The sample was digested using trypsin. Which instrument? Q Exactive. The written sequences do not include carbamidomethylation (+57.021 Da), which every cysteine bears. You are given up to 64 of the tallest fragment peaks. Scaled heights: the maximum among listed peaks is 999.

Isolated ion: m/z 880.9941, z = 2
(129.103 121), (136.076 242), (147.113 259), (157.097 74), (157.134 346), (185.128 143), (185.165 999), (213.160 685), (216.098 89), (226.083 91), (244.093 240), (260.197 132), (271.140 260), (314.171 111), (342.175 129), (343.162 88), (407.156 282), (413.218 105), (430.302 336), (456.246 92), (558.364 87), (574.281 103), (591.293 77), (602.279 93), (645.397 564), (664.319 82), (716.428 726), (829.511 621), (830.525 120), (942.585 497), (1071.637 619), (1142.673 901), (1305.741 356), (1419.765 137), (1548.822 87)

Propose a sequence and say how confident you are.
- LVENYAELLASQGLLK (prob. 99%)

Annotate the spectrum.
y1-H2O	129.103
imm. Y	136.076
y1	147.113
internal LA-CO	157.134
internal LA	185.128
a2	185.165
b2	213.160
internal SQ	216.098
internal EN-H2O	226.083
internal EN	244.093
y2	260.197
internal AEL	314.171
internal VEN	343.162
internal ENY	407.156
y4	430.302
b4	456.246
y5	558.364
b5-NH3	602.279
y6	645.397
y7	716.428
y8	829.511
y9	942.585
y10	1071.637
y11	1142.673
y12	1305.741
y13	1419.765
y14	1548.822

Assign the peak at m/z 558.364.
Ion y5 is the peak at m/z 558.364: the last 5 residues (QGLLK), charge 1+.

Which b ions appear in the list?
b2 and b4.